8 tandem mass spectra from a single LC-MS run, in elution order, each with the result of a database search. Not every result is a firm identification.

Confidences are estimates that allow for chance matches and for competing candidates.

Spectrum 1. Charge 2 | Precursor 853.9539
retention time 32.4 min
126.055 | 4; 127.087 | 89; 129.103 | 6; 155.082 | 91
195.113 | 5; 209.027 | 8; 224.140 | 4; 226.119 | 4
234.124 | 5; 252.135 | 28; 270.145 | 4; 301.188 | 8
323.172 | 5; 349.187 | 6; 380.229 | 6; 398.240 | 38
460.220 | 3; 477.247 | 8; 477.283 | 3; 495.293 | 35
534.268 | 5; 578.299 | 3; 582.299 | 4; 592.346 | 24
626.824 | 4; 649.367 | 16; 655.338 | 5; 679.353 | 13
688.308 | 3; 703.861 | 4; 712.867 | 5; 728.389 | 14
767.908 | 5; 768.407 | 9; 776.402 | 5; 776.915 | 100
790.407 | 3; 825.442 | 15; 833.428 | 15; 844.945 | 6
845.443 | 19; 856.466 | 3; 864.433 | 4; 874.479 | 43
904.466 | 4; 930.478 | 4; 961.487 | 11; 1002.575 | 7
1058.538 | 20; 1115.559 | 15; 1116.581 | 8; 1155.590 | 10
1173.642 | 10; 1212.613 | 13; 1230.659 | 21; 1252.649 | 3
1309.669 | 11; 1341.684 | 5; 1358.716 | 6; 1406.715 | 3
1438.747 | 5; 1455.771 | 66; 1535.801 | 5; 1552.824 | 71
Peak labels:
301.188: y3
398.240: y4
495.293: y5
592.346: y6
649.367: y7
874.479: y9
1002.575: y10
1173.642: y12
1230.659: y13
1358.716: y14
1455.771: y15
728.389: y15++
1552.824: y16
776.915: y16++
825.442: y17++
155.082: b2
252.135: b3
349.187: b4
477.247: b5
534.268: b6
833.428: b9
930.478: b10
1058.538: b11
1115.559: b12
1212.613: b13
1309.669: b14
655.338: b14++
1406.715: b15
703.861: b15++
129.103: y1-H2O
380.229: y4-H2O
1341.684: y14-NH3
1438.747: y15-NH3
1535.801: y16-NH3
768.407: y16-NH3++
234.124: b3-H2O
460.220: b5-NH3
688.308: b8-NH3
127.087: a2
224.140: a3
844.945: precursor-H2O++
845.443: precursor-NH3++
195.113: internal PP
226.119: internal PQ
323.172: internal PPQ
582.299: internal PQGGNK
Peptide: GPPPQGGNKPQGPPPPGK - 99%
Calculated mass: 1705.8900 Da

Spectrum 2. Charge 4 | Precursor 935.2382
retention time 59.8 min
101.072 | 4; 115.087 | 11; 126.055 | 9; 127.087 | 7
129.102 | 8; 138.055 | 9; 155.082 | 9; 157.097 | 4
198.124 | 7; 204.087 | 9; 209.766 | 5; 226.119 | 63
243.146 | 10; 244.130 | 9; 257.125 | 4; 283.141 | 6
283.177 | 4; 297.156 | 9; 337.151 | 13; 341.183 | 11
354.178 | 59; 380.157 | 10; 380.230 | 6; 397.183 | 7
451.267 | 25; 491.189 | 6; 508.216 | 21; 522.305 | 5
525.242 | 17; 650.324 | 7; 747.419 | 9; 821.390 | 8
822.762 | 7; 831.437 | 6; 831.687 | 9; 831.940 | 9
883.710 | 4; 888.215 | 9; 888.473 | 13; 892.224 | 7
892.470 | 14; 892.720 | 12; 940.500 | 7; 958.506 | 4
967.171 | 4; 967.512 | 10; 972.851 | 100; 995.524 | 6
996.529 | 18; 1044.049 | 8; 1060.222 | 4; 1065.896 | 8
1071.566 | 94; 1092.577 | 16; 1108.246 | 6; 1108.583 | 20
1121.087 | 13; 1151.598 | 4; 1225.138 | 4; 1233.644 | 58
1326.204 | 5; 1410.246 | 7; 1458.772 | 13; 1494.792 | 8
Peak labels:
244.130: y2
341.183: y3
995.524: y19++
1044.049: y20++
1092.577: y21++
1121.087: y22++
1233.644: y24++
822.762: y24+++
1326.204: y26++
1410.246: y28++
940.500: y28+++
1458.772: y29++
972.851: y29+++
996.529: y30+++
1071.566: y32+++
892.224: y35++++
397.183: b4
525.242: b5
821.390: b8
226.119: y2-H2O
1225.138: y24-NH3++
380.157: b4-NH3
508.216: b5-NH3
127.087: internal GP-CO
155.082: internal GP
257.125: internal QQ
283.141: internal PQG
283.177: internal GKP
297.156: internal PQA
354.178: internal PQQ
451.267: internal PPAGK
650.324: internal PQQPQA
101.072: Q immonium
892.470: y35++++ isotope
892.720: y35++++ 2nd isotope
Peptide: GNPQQPQAPPAGKPQGPPPPPQGGRPPRPAQGQQPPQ at M+1 - 90%
Calculated mass: 3735.9095 Da

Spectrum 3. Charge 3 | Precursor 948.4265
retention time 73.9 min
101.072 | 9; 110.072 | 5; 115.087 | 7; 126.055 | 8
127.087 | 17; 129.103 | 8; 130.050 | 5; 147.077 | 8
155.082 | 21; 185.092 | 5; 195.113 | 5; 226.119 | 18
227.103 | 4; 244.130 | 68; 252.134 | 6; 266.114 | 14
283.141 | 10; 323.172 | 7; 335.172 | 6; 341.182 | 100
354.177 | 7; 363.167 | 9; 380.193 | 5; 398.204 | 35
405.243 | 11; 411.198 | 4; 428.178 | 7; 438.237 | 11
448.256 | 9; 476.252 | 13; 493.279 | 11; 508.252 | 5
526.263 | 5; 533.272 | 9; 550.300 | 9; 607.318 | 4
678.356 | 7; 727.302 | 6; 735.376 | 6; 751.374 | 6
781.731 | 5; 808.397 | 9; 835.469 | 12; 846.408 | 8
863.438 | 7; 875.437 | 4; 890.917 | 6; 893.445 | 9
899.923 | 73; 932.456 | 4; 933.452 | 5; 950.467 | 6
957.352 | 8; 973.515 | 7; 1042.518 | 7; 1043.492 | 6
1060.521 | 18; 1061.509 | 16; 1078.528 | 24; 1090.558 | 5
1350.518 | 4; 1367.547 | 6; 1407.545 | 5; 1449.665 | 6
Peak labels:
147.077: y1
244.130: y2
341.182: y3
398.204: y4
526.263: y5
751.374: y7
808.397: y8
283.141: b3
380.193: b4
493.279: b5
550.300: b6
607.318: b7
735.376: b8
863.438: b9
950.467: b10
1078.528: b11
130.050: y1-NH3
226.119: y2-H2O
227.103: y2-NH3
323.172: y3-H2O
266.114: b3-NH3
363.167: b4-NH3
476.252: b5-NH3
533.272: b6-NH3
846.408: b9-NH3
932.456: b10-H2O
933.452: b10-NH3
1060.521: b11-H2O
1061.509: b11-NH3
101.072: a1
127.087: internal GP-CO
155.082: internal GP
185.092: internal PS
195.113: internal PP
252.134: internal GPP
354.177: internal PQQ
411.198: internal GPQQ
428.178: internal PSAGD
508.252: internal PQQGP
Peptide: QGPPLGGQQSQPSAGDGNQDDGPQQGPPQ at M+1 - 65%; else QGPPLGGQQSQPSAGDGN[Deamidated]QDDGPQQGPPQ - 15%; else QGPPLGGQQSQPSAGDGNQ[Deamidated]DDGPQQGPPQ - 10%

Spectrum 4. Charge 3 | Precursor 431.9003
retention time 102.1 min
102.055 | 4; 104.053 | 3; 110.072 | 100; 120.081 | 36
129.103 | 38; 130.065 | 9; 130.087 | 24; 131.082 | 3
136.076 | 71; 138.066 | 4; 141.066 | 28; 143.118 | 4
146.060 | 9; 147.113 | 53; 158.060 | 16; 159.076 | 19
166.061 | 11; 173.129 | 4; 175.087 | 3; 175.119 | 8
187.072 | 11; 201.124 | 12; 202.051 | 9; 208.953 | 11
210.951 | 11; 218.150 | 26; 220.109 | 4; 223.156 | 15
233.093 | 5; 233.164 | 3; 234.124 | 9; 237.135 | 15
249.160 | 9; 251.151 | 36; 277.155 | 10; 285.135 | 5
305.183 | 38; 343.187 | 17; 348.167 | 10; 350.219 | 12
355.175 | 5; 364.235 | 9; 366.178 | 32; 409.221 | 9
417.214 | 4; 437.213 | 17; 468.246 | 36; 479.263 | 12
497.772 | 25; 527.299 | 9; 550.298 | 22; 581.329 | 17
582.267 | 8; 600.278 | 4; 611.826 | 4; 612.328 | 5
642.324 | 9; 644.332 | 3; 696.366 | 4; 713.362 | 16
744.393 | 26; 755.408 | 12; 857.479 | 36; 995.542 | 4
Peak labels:
147.113: y1
218.150: y2
305.183: y3
468.246: y4
581.329: y5
744.393: y6
857.479: y7
497.772: y8++
611.826: y10++
187.072: b2
437.213: b4
550.298: b5
713.362: b6
129.103: y1-H2O
130.087: y1-NH3
201.124: y2-NH3
159.076: a2
409.221: a4
223.156: internal LH-CO
249.160: internal LY-CO
251.151: internal LH
277.155: internal LY
364.235: internal LHL
366.178: internal DLH
479.263: internal DLHL
527.299: internal LHLY
110.072: H immonium
136.076: Y immonium
612.328: y10++ isotope
Peptide: ADLHLYLYSAK - 99%
Calculated mass: 1292.6765 Da

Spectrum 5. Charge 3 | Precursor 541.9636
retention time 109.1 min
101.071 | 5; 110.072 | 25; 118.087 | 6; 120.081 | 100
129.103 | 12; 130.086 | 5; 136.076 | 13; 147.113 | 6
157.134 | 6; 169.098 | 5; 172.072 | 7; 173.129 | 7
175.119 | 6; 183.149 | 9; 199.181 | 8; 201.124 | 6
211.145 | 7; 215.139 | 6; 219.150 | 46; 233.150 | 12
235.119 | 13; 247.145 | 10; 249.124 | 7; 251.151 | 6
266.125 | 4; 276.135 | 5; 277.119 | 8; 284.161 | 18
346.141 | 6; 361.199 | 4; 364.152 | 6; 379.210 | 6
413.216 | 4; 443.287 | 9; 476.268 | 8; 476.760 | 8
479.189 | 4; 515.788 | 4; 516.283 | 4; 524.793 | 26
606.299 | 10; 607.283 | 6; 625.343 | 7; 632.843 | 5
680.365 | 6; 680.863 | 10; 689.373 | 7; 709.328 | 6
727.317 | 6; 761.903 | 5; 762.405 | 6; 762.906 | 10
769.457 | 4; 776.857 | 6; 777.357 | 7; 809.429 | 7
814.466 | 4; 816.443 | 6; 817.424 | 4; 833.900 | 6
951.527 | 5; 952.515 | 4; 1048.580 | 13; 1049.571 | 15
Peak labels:
233.150: y2
443.287: y4
814.466: y7
951.527: y8
476.268: y8++
1048.580: y9
524.793: y9++
689.373: y12++
762.906: y13++
247.145: b2
215.139: y2-H2O
515.788: y9-H2O++
516.283: y9-NH3++
680.365: y12-H2O++
680.863: y12-NH3++
219.150: a2
173.129: internal SL-CO
183.149: internal LP-CO
201.124: internal SL
211.145: internal LP
235.119: internal PH
249.124: internal FQ[Deamidated]-CO
277.119: internal FQ[Deamidated]
346.141: internal FQ[Deamidated]S-H2O
364.152: internal FQ[Deamidated]S
606.299: internal PHENK
110.072: H immonium
120.081: F immonium
Peptide: VFQ[Deamidated]SLPHENKPLTL - 98%
Calculated mass: 1622.8668 Da

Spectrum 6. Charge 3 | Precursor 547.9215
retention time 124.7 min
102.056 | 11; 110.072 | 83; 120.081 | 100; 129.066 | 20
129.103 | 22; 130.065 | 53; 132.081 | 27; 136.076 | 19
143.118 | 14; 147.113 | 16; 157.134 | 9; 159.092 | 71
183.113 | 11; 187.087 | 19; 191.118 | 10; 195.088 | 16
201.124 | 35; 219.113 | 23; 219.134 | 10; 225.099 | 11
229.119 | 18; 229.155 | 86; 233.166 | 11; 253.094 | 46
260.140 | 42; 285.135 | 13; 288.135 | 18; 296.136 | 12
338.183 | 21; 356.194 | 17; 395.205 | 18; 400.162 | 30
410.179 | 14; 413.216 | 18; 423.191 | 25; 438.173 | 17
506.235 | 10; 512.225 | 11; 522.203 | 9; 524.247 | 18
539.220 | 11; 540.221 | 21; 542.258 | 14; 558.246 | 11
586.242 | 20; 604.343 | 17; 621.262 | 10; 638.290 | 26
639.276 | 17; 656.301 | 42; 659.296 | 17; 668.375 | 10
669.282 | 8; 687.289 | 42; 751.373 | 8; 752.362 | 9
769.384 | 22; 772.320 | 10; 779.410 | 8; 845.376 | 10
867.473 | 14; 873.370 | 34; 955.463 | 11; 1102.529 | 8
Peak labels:
219.134: y2
356.194: y3
413.216: y4
542.258: y5
656.301: y6
769.384: y7
955.463: y8
1102.529: y9
288.135: b2
540.221: b4
687.289: b5
873.370: b6
201.124: y2-H2O
338.183: y3-H2O
395.205: y4-H2O
524.247: y5-H2O
638.290: y6-H2O
639.276: y6-NH3
751.373: y7-H2O
752.362: y7-NH3
669.282: b5-H2O
260.140: a2
512.225: a4
659.296: a5
845.376: a6
195.088: internal GH
225.099: internal DH-CO
253.094: internal DH
285.135: internal HF
296.136: internal GHT
400.162: internal DHF
438.173: internal NEGH
586.242: internal WDHF
102.056: E immonium
110.072: H immonium
120.081: F immonium
159.092: W immonium
Peptide: TWDHFWLNEGHTV - 99%
Calculated mass: 1640.7372 Da

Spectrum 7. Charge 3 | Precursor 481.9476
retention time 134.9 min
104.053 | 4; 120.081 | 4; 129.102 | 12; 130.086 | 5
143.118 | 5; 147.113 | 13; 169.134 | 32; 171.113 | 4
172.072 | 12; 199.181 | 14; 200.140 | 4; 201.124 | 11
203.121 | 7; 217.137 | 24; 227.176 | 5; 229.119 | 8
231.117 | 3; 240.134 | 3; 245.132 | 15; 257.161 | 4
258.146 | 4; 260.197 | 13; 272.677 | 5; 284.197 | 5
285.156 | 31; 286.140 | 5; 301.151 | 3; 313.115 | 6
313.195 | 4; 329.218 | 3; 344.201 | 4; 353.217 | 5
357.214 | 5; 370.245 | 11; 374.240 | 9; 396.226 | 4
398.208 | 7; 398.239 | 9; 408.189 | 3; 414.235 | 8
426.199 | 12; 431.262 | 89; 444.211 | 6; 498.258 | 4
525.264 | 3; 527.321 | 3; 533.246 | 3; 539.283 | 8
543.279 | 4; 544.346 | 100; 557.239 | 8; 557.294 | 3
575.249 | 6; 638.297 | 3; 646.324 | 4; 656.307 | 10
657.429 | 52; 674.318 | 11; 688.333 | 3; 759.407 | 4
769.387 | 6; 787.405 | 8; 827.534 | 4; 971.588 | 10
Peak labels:
147.113: y1
260.197: y2
374.240: y3
431.262: y4
544.346: y5
272.677: y5++
657.429: y6
329.218: y6++
827.534: y8
971.588: y10
245.132: b2
344.201: b3
674.318: b7
787.405: b8
129.102: y1-H2O
130.086: y1-NH3
357.214: y3-NH3
414.235: y4-NH3
527.321: y5-NH3
656.307: b7-H2O
769.387: b8-H2O
217.137: a2
646.324: a7
759.407: a8
143.118: internal GL-CO
171.113: internal GL
172.072: internal GN
199.181: internal LL-CO
201.124: internal VE-CO
203.121: internal MV-CO
227.176: internal LL
229.119: internal VE
231.117: internal MV
240.134: internal SGL-H2O
258.146: internal SGL
284.197: internal GLL
285.156: internal LGN
286.140: internal VEG
398.239: internal LLGN
104.053: M immonium
Peptide: LMVEGSGLLLGNLK - 99%
Calculated mass: 1442.8167 Da

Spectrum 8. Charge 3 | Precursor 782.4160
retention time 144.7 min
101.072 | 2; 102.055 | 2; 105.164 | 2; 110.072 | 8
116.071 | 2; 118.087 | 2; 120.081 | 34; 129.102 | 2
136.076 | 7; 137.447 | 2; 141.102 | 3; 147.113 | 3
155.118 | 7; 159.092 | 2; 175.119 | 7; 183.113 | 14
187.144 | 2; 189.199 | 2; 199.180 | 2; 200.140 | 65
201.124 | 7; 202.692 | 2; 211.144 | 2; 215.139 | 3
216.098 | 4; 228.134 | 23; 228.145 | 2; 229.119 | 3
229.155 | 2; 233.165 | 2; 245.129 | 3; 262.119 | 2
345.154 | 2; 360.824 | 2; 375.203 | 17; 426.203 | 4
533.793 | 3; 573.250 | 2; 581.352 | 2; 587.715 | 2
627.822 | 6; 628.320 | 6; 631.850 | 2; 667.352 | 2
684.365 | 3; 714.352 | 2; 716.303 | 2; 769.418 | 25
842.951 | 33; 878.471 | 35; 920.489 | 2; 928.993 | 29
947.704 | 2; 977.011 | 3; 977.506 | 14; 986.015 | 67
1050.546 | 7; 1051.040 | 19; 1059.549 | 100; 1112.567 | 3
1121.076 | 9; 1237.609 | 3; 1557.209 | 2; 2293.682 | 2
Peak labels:
175.119: y1
533.793: y10++
627.822: y12++
684.365: y13++
769.418: y15++
842.951: y16++
878.471: y17++
928.993: y18++
986.015: y19++
1059.549: y20++
228.134: b2
375.203: b3
581.352: y5-NH3
1237.609: y12-NH3
920.489: y18-NH3++
977.011: y19-H2O++
977.506: y19-NH3++
1050.546: y20-H2O++
1051.040: y20-NH3++
200.140: a2
211.144: internal PL
216.098: internal NT
262.119: internal FN
101.072: Q immonium
102.055: E immonium
120.081: F immonium
628.320: y12++ isotope
Peptide: NLFNTAFGLLGMGPEGQPLGRR - 90%
Calculated mass: 2344.2110 Da

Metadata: Species: Homo sapiens. Sample conditions: material: stimulated saliva; extract: LysC and trypsin digest; method: nano-LC C18 reversed phase, Q Exactive HF, top12 DDA HCD. The data were collected using HCD fragmentation.